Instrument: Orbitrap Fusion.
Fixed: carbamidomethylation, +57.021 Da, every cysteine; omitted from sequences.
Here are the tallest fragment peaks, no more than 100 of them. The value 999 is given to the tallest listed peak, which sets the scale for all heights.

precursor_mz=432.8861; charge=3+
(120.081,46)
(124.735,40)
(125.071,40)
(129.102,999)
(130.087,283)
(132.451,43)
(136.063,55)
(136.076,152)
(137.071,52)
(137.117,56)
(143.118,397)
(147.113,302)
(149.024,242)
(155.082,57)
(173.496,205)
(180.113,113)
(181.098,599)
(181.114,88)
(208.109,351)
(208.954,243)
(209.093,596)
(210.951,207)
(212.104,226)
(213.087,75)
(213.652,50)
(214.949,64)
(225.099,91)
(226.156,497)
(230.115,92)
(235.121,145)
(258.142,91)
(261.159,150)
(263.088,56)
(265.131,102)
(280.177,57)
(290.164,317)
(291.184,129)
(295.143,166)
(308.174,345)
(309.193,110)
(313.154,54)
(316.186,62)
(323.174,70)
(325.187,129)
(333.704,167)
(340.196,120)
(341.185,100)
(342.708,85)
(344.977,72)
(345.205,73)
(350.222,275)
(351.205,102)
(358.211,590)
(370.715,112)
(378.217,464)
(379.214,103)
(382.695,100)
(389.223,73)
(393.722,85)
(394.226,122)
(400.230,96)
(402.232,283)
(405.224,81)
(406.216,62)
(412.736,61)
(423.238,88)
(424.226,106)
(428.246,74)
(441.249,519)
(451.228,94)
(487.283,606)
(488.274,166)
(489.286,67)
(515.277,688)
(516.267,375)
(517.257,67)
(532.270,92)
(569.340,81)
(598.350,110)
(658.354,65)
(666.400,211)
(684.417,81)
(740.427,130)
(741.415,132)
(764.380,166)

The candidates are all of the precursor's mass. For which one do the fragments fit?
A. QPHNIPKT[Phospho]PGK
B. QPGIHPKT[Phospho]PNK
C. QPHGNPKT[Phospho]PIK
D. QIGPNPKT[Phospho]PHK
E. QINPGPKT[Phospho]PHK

B, namely QPGIHPKT[Phospho]PNK. b and y ions with a match: 1 for A, 6 for B, 1 for C, 2 for D and 1 for E.

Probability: 99%
Matched peaks: y1-H2O (129.10), y1-NH3 (130.09), y1 (147.11), int. PG (155.08), b2-H2O (208.11), b2-NH3 (209.09), int. PN (212.10), int. PK (226.16), int. HP (235.12), b5-H2O^2 (258.14), y2 (261.16), b3-H2O (265.13), int. GIH (308.17), y6-H3PO4^2 (333.70), y3-H2O (340.20), y3-NH3 (341.19), y3 (358.21), b7-H2O^2 (370.72), b4-H2O (378.22), b4-NH3 (379.21), y6^2 (382.70), precursor-H3PO4^3 (400.23), y7-H3PO4^2 (402.23), int. PGIH (405.22), y4-H3PO4 (441.25), y7^2 (451.23), y9-H3PO4^2 (487.28), b5-H2O (515.28), b5-NH3 (516.27), y5-H3PO4 (569.34), y6-H3PO4 (666.40), b7-H2O (740.43), b7-NH3 (741.42), y6 (764.38)